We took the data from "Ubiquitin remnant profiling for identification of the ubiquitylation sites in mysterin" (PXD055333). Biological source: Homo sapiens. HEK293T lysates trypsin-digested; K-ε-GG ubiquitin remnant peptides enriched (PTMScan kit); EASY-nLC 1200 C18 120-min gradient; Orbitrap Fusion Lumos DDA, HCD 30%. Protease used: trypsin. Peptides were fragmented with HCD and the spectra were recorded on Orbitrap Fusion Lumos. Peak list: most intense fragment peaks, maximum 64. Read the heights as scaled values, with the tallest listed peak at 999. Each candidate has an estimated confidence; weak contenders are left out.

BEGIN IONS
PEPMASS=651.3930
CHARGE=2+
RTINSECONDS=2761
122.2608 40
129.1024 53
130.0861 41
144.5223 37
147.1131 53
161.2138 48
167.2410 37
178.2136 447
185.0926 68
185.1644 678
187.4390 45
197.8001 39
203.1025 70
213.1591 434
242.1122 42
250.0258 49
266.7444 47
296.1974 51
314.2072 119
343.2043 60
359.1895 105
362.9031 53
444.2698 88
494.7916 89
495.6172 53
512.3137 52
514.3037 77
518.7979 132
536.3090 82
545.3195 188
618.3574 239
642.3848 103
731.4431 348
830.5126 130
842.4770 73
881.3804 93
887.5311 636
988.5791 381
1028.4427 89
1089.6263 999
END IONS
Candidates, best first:
1. LVTTGVLK[GG]QTK [confident]
Mods: a diglycine remnant of ubiquitin on K8 | Theoretical neutral mass: 1300.7715 Da | Mass error: -0.0 ppm | Cleavages seen: 7 of 10 | Protein's organism: Homo sapiens | Observed mass: 1300.771 Da | Residues the ladder does not order: L1-V2, K8-T10
Interpreted peaks: 129.1024 = y(1)-H2O, 130.0861 = y(1)-NH3, 147.1131 = y(1), 185.0926 = internal TT-H2O, 185.1644 = a(2), 203.1025 = internal TT, 213.1591 = b(2), 296.1974 = b(3)-H2O, 314.2072 = b(3), 359.1895 = y(3)-NH3, 444.2698 = y(7)++, 494.7916 = y(8)++, 536.3090 = y(9)-H2O++, 545.3195 = y(9)++, 618.3574 = y(4), 642.3848 = prec-H2O++, 731.4431 = y(5), 830.5126 = y(6), 887.5311 = y(7), 988.5791 = y(8), 1089.6263 = y(9)